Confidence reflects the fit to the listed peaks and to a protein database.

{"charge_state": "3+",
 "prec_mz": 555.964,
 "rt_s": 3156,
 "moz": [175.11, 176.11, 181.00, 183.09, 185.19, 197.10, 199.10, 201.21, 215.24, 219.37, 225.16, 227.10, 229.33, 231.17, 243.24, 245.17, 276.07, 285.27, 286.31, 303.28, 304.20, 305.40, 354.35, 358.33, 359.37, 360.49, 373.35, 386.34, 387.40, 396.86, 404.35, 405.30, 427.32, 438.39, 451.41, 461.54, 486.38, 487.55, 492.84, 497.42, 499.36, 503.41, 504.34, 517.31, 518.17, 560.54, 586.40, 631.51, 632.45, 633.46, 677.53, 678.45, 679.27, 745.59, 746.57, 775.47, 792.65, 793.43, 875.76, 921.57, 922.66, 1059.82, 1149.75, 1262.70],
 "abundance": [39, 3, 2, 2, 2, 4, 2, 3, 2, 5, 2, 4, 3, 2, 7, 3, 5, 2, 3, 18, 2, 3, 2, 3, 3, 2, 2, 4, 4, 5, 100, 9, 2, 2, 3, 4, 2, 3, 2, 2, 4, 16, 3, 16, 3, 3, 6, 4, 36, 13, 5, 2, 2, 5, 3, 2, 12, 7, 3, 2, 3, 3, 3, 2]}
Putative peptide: [+304.2054]-VVELEDC[+57.0215]ITQR (0.99)
PTMs: an iTRAQ 8-plex tag on the N-terminus and carbamidomethylation on C7
Formula: C63[13C]7H120N19[15N]O24S
Monoisotopic mass: 1664.8710 Da
Share of listed intensity explained: 57%
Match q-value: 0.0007
Neutral mass: 1664.870 Da
Stretches of unproven order: V1-V2, E3-L4, I8-T9
Fragment assignments:
y3 or b1 404.35
y1 175.11
y2 303.28
y4 517.31
b2 503.41
y6 792.65
b4 745.59
y6(2+) 396.86
y5 677.53
y7(2+) 461.54
y3-18 386.34
y4-18 499.36
b7 1149.75
b2 13C 504.34
y4 13C 518.17
y2-17 286.31
y6-17 775.47
y7 921.57
y5 13C 678.45

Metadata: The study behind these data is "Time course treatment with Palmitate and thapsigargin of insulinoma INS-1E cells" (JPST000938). The sample was sourced from Rattus rattus. Conditions of this sample: material: INS-1E insulinoma cells; strain: INS-1E. Protein digestion was performed with trypsin. These are CID spectra acquired on LTQ Orbitrap Velos. MS2 resolution: low (0.5 m/z tolerance).